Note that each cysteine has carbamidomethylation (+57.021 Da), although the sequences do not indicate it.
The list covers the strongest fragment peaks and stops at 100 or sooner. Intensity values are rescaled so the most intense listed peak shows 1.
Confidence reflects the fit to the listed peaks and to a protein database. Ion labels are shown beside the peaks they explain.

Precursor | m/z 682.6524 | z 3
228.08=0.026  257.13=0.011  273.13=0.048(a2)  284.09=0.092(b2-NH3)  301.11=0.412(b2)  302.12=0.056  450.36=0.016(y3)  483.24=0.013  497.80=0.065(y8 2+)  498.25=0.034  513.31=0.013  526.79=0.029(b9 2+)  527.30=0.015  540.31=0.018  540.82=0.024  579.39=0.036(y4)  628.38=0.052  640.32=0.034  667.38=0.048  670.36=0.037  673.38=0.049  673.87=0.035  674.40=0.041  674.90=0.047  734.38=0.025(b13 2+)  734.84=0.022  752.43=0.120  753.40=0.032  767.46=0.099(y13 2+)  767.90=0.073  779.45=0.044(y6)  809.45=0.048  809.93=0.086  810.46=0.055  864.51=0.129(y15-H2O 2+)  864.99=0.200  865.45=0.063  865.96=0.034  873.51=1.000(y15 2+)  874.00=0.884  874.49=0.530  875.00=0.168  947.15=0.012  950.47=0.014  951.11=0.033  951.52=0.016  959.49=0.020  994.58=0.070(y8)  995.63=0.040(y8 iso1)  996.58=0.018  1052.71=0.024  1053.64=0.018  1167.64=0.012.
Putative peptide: YHPDRNPGDSQAEERFK - 90%
Calculated monoisotopic mass: 2044.9351 Da
Precursor mass error: +0.1 ppm
Intensity explained: 41%
Cleavages seen: 6 of 16
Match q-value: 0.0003
Protein match: Chaperone protein DnaJ (BAE30_05965, A0A1E7YX84)
Location: 20-36
Species: Acidithiobacillus caldus

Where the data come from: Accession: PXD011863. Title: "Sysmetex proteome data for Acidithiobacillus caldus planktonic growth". Derived from Acidithiobacillus caldus. Sample conditions: material: planktonic cells. enzyme=trypsin. The spectra were recorded on LTQ Orbitrap Elite. Low-resolution MS/MS; allow 0.5 m/z on fragment masses.